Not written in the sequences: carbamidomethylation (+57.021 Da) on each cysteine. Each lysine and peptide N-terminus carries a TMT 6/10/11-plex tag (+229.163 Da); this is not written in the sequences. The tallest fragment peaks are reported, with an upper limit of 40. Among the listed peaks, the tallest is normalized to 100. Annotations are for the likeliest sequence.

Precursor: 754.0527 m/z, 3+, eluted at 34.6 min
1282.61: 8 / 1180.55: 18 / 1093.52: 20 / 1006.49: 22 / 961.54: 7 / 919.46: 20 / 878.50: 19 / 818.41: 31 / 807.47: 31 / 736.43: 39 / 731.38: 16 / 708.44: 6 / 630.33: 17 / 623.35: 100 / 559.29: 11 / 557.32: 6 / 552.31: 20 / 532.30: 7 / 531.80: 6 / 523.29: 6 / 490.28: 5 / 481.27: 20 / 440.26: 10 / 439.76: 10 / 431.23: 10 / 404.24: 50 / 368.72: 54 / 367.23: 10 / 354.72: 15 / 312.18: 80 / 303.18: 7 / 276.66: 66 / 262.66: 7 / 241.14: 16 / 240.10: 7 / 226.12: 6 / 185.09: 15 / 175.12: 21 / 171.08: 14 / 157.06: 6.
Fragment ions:
ion	m/z
y1 +R	175.12
y2 +Q	303.18
y3 +Q	431.23
y4 +Q	559.29
y5 +A	630.33
y6 +T	731.38
y7 +S	818.41
y8 +T	919.46
y9 +S	1006.49
y10 +S	1093.52
y11 +S	1180.55
b1 +H	367.23
b2 +N	481.27
b2^2	241.14
b3 +A	552.31
b3^2	276.66
b4 +A	623.35
b4^2	312.18
b5 +I	736.43
b5^2	368.72
b6 +A	807.47
b6^2	404.24
b7 +A	878.50
b7^2	439.76
b8^2 +T	490.28
b8-H2O	961.54
b9-H2O^2	531.80
a5	708.44
b7^2 13C	440.26
b9-H2O^2 13C	532.30
Peptide call: HNAAIAATTSSSTSTAQQQR, 99%
Formula: C88[13C]4H155N30[15N]O35
Explained intensity: 89%
Bond coverage: 19 of 19
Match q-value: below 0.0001
Stretches of unproven order: none

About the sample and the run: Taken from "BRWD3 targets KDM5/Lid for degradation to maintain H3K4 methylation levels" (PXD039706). The sample was sourced from Drosophila melanogaster. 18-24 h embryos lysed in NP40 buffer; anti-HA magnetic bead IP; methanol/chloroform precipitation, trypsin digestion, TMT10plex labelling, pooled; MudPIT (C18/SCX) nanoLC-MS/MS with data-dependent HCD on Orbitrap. The sample: material: embryos; time: 18-24 h after egg laying; extract: anti-HA immunoprecipitation; mixed conditions: BRWD3-HA IP and Oregon-R control IP, 3 replicates each. Proteins were digested with trypsin. Mass spectrometer: Orbitrap Fusion. Fragmentation method: HCD.